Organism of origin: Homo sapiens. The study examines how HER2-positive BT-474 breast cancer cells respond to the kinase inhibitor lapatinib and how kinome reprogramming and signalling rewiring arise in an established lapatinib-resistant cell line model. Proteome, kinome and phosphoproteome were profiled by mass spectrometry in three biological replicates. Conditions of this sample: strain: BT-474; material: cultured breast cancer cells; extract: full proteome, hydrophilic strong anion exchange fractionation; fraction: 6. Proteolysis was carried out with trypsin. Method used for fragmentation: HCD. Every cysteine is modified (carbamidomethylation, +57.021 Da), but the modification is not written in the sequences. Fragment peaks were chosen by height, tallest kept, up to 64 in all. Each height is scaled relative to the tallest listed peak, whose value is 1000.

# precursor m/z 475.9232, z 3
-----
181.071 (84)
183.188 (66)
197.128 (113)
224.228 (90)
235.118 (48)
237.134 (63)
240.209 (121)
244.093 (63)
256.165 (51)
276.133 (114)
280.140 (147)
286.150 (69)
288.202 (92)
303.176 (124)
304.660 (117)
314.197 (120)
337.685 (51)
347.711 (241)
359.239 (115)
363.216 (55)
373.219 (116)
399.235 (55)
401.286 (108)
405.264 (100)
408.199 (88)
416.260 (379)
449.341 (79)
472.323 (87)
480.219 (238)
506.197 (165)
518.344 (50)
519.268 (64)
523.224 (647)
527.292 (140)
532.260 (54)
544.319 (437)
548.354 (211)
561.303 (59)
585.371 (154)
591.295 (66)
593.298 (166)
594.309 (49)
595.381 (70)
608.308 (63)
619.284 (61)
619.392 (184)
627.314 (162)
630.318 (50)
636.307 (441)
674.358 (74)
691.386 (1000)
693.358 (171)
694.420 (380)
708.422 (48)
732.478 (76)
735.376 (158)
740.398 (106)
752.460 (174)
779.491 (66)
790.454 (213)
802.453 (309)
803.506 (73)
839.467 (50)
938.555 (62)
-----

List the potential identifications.
[+43.0058]-HVQDIVFQLQR [near certain, 99%]

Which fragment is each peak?
m/z 181.071: b1
m/z 244.093: internal QD
m/z 276.133: internal FQ
m/z 280.140: b2
m/z 286.150: y2-NH3
m/z 303.176: y2
m/z 337.685: y5-NH3^2
m/z 399.235: y3-NH3
m/z 408.199: b3
m/z 416.260: y3
m/z 506.197: b4-NH3
m/z 523.224: b4
m/z 527.292: y4-NH3
m/z 544.319: y4
m/z 619.284: b5-NH3
m/z 636.307: b5
m/z 674.358: y5-NH3
m/z 691.386: y5
m/z 735.376: b6
m/z 790.454: y6